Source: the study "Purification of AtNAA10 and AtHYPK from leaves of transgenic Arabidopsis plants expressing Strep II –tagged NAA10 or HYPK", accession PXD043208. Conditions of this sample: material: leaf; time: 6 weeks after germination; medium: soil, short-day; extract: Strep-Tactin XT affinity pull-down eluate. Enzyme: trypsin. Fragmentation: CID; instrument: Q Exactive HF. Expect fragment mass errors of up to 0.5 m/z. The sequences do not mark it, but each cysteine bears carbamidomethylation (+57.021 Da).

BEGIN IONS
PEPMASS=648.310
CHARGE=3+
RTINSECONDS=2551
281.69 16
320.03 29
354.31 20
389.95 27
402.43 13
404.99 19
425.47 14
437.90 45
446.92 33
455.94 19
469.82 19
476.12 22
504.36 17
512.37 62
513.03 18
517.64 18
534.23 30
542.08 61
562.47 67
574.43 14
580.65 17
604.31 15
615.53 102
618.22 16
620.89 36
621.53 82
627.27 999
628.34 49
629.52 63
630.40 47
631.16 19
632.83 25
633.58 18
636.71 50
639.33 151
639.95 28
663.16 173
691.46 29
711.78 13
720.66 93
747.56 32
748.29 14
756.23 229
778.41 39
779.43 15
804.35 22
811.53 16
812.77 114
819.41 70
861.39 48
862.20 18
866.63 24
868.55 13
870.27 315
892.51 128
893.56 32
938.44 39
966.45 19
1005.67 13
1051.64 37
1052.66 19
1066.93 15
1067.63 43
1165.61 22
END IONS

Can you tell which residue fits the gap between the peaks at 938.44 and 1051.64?
Here the gap is 113.20, a match for leucine or isoleucine (L/I) with its residue mass of 113.08.

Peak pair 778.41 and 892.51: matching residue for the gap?
The difference is 114.10, which corresponds to asparagine (N), residue mass 114.04.

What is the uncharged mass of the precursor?
Result 1941.908 Da; calc: (m/z − 1.00728) × 3.

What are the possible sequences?
GM[Oxidation]DLADRYINSECVKR
Chance of being right: 99%

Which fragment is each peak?
ion	m/z
b3	320.03
y7(2+)	446.92
y4	562.47
b11(2+)	627.27
y10(2+)	663.16
y11(2+)	720.66
y12(2+)	756.23
y6	778.41
y6 13C	779.43
y13(2+)	812.77
y14(2+)	870.27
y7	892.51
y7 13C	893.56
b8	938.44
b9	1051.64
b9 13C	1052.66
b10	1165.61

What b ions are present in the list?
b3, b8, b9, b10 and b11.

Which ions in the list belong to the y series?
y4, y6, y7, y10, y11, y12, y13 and y14.